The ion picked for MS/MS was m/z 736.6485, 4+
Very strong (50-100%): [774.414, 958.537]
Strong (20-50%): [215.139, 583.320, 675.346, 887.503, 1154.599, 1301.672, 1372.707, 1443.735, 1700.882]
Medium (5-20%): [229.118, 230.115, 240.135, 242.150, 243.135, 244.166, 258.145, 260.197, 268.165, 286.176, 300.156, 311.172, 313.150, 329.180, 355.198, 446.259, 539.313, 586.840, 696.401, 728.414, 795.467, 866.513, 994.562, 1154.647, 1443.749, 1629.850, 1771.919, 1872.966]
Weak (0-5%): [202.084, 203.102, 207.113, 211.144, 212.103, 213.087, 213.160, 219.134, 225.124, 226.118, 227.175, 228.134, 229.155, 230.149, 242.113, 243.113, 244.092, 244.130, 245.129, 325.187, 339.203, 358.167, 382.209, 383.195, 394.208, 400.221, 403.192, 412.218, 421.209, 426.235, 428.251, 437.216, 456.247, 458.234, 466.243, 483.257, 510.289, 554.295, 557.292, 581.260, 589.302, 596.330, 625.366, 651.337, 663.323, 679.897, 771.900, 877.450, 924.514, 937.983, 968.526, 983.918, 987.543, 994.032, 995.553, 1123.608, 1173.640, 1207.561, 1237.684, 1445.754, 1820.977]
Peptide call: (+57.02)-KYAPTGVIAITAASVAAFC(+57.02)QAVLHGEIK, 0.70
Measured neutral mass: 2942.565 Da
Fragment assignments: 212.103 (int AAS-H2O); 213.160 (int VI); 215.139 (int IT); 225.124 (int EI-H2O); 226.118 (int TAA-H2O); 230.115 (int AAS); 240.135 (int TGV-H2O); 242.150 (int VAA); 243.135 (int EI); 244.130 (int TAA); 258.145 (int TGV); 260.197 (y2+); 268.165 (int AIT-H2O); 286.176 (int AIT); 300.156 (int GEI); 329.180 (int AASV); 355.198 (int PTGV); 403.192 (b3-NH3+); 428.251 (y4-H2O+); 437.216 (int LHGE); 446.259 (y4+); 458.234 (y12+++); 583.320 (y5+); 586.840 (b11++); 651.337 (y11++); 675.346 (b6+); 696.401 (y6+); 771.900 (y14++); 774.414 (b7+); 795.467 (y7+); 866.513 (y8+); 877.450 (y17-H2O++); 887.503 (b8+); 958.537 (b9+); 994.562 (y9+); 1154.599 (y10+); 1154.647 (b11-H2O+); 1301.672 (y11+); 1372.707 (y12+); 1443.735 (y13+); 1629.850 (y15+); 1700.882 (y16+); 1771.919 (y17+); 1872.966 (y18+)

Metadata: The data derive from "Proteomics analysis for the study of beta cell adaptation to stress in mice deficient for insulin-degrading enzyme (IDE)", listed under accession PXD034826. Biological source: Mus musculus. Conditions of this sample: strain: NOD; material: pancreatic islets. The proteins were cleaved with trypsin. Note that the instrument was timsTOF. Fragment peaks have been charge-reduced to 1+ wherever their charge could be determined.